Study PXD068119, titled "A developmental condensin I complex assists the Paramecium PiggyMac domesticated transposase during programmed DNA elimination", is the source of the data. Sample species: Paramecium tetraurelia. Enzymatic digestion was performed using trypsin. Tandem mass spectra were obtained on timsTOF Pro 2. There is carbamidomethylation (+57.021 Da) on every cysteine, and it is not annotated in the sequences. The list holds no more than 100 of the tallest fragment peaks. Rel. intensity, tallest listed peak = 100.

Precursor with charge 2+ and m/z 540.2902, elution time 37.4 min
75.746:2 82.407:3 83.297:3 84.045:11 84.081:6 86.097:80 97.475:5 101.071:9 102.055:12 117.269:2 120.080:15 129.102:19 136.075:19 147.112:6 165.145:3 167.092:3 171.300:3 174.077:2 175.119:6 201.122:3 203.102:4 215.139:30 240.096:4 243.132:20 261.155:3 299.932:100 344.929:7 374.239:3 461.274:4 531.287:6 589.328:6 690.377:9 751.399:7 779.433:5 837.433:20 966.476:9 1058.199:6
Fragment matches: y1 147.11; y2 261.16; y3 374.24; y4 461.27; y5 589.33; y6 690.38; y7 837.43; y8 966.48; b2 243.13; y1-H2O 129.10; a2 215.14; p-H2O++ 531.29; SL internal 201.12; E-H2O immonium 84.05; K-NH3 immonium 84.08; L/I immonium 86.10; Q immonium 101.07; E immonium 102.06; F immonium 120.08
Proposed peptide: IEFTQSLNK
Confidence: confident, 99%
Close rivals: none in contention
Modified residues: none; Chemical formula: C48H78N12O16; Precursor mass error: -0.0 ppm; Matched intensity: 60%; Bond coverage: 8 of 8; Neutral mass: 1078.566 Da; Order not shown by the fragments: none